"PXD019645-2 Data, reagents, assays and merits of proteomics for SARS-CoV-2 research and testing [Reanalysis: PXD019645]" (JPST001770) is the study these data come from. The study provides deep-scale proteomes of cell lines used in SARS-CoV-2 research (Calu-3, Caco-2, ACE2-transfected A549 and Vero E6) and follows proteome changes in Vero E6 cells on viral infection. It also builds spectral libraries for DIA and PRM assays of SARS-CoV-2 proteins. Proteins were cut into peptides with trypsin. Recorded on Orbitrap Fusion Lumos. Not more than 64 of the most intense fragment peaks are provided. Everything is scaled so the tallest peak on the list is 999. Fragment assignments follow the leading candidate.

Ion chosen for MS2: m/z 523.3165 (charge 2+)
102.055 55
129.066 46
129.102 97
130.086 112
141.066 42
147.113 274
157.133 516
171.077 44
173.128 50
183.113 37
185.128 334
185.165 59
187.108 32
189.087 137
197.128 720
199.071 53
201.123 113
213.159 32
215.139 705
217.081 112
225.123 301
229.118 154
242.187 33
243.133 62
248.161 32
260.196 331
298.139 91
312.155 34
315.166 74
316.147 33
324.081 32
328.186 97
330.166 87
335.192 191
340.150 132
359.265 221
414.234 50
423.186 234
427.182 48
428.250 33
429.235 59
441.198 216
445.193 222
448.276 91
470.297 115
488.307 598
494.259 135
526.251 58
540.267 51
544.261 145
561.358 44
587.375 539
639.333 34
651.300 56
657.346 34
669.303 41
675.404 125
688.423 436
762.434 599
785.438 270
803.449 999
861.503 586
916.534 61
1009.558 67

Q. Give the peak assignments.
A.
y1-H2O: 129.10
y1-NH3: 130.09
y1: 147.11
a2: 157.13
b2: 185.13
y2: 248.16
SNL internal: 315.17
y3: 335.19
LVSN internal: 414.23
SNLI internal: 428.25
y4: 448.28
y5: 561.36
y6: 675.40
y7: 762.43
y8: 861.50

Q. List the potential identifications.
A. ALVSNLISTK
Posterior probability: 99%
Could also be: nothing close